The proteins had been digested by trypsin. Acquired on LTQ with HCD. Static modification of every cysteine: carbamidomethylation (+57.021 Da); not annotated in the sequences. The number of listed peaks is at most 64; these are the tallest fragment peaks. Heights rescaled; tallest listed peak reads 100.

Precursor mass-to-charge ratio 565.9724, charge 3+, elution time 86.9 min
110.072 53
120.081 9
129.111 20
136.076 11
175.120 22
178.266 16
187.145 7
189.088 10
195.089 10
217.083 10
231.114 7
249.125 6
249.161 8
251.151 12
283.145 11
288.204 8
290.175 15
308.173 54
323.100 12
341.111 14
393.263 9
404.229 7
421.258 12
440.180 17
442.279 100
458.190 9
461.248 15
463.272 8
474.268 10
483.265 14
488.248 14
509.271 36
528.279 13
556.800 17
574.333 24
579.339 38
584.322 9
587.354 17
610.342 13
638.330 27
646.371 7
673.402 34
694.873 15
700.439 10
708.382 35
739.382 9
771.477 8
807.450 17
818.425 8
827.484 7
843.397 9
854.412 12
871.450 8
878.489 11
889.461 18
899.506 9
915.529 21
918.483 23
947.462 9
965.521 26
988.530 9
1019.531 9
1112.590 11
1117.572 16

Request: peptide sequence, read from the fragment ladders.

The precursor appears at m/z 565.9724 with charge 3+; its neutral mass is 1694.895 Da.

y-ion series, C-terminus onward, starting at 19.018 (water plus a proton):
y1 175.120: +156.102 = R
y(n) 442.279: +267.159 = a stretch that the mass alone does not identify
y(n) 579.339: +137.060 = H
y(n) 708.382: +129.043 = E
y(n) 807.450: +99.068 = V
y(n) 878.489: +71.039 = A
y(n) 965.521: +87.032 = S
y(n) 1112.590: +147.069 = F
What remains between the final y ion and the whole peptide (MH+)? 583.31 = a stretch that the mass alone does not identify

The b ladder begins at 1.007 (a proton) and is read from the N-terminus:
b(n) 308.173: +307.166 = a stretch that the mass alone does not identify
b(n) 421.258: +113.085 = L/I
b(n) 584.322: +163.064 = Y
b(n) 818.425: +234.103 = a gap that could be A + Y, or F + S, or H + P
b(n) 889.461: +71.036 = A
b(n) 988.530: +99.069 = V
b(n) 1117.572: +129.042 = E

Sequence with mass gaps: [307.166 Da]LYFSAVEH[267.159 Da]R. L stands for leucine or isoleucine, which have the same mass.

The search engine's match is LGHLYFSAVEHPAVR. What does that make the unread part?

LGH accounts for the 307.166 gap (calc. 307.164).
PAV accounts for the 267.159 gap (calc. 267.158).
Calculated mass 1694.889 Da; observed 1694.895 Da.

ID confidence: firm, 99%
Ions assigned:
110.072  imm. H
120.081  imm. F
136.076  imm. Y
175.120  y1
195.089  internal GH
251.151  internal HL
290.175  y5++
308.173  b3
393.263  a4
404.229  y7++
421.258  b4
442.279  y4
483.265  y9++
509.271  y13+++
528.279  y14+++
556.800  y10++
579.339  y5
584.322  b5
638.330  y11++
694.873  y12++
708.382  y6
807.450  y7
818.425  b7
871.450  b8-H2O
878.489  y8
889.461  b8
965.521  y9
988.530  b9
1112.590  y10
1117.572  b10
Looks chimeric with: SEGSAILDAIR (2+, m/z 566.31): b2 217.083, y2 288.204, y4 474.268, y5 587.354, y6 700.439, y7 771.477, y9 915.529